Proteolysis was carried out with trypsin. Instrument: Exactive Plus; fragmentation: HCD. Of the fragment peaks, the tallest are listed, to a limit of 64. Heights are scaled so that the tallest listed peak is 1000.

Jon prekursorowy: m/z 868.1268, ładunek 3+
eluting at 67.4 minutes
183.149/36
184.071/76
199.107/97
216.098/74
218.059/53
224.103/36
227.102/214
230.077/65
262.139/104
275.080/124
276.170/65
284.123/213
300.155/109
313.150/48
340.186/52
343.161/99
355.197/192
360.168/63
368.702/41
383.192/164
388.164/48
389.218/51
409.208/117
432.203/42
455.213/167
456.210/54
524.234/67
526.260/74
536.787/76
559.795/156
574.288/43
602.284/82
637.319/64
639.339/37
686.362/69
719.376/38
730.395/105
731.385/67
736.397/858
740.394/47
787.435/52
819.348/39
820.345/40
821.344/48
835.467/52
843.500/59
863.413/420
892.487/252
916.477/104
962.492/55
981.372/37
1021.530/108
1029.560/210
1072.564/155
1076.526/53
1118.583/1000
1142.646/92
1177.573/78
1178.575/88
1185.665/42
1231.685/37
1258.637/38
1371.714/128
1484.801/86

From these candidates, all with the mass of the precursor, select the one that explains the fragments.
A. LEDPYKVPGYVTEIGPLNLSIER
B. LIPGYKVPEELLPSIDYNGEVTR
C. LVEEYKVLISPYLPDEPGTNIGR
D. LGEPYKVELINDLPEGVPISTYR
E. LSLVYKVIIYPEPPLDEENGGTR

Option D. Ion matches (b and y): 1 for A, 2 for B, 1 for C, 17 for D and 1 for E.

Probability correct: 99%
Fragment assignments:
* 1118.58 = y10
* 736.40 = y6
* 892.49 = y8
* 227.10 = int. EP
* 284.12 = int. GEP
* 1029.56 = b9
* 455.21 = int. DLPE
* 383.19 = int. PEGV
* 559.80 = y10^2+
* 1371.71 = b12
* 300.16 = b3
* 1021.53 = y9
* 916.48 = b8
* 343.16 = int. IND
* 199.11 = int. EP-28
* 1142.65 = b10
* 1484.80 = b13
* 526.26 = y4
* 686.36 = b12^2+
* 230.08 = int. ND
* 340.19 = int. LPE
* 835.47 = y7
* 787.44 = b7
* 389.22 = int. PYK
* 368.70 = y6^2+
* 719.38 = y6-17
* 639.34 = y5